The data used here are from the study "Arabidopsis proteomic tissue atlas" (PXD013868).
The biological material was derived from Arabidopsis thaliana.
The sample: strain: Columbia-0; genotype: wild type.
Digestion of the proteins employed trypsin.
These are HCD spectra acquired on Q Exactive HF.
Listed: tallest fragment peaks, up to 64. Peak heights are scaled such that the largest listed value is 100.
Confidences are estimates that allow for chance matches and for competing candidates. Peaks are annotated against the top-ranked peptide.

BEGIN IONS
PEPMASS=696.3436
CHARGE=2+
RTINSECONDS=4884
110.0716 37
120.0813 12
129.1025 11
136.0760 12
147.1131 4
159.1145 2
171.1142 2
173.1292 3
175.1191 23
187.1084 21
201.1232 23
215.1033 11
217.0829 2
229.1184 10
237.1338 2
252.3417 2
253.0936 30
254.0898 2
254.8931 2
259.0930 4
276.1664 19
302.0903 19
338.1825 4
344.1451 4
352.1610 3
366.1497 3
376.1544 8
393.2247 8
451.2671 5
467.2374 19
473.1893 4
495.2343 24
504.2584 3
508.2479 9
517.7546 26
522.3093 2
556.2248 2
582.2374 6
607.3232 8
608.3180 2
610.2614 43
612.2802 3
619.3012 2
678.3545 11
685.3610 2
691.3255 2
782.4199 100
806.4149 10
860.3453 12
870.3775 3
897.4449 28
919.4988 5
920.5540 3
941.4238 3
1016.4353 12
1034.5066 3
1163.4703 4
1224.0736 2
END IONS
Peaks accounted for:
mz,ion
110.0716,immonium H
120.0813,immonium F
136.0760,immonium Y
175.1191,y1
237.1338,int(VH)
253.0936,int(HD)
338.1825,y2
352.1610,int(VHD)
451.2671,y3
467.2374,a4
495.2343,b4
517.7546,y8^2
522.3093,y4
610.2614,b5
685.3610,y5
782.4199,y6
870.3775,b7
897.4449,y7
941.4238,b8
1034.5066,y8
Peptide call: [Gln->pyro-Glu]-QFVHDPYALYR
Match confidence: 99%
PTMs: cyclisation to pyroglutamate on the N-terminus | Molecular formula: C67H90N16O17 | Error: +4.1 ppm | Share of listed intensity explained: 59% | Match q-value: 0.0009 | Residues whose order the peaks leave open: Q1-V3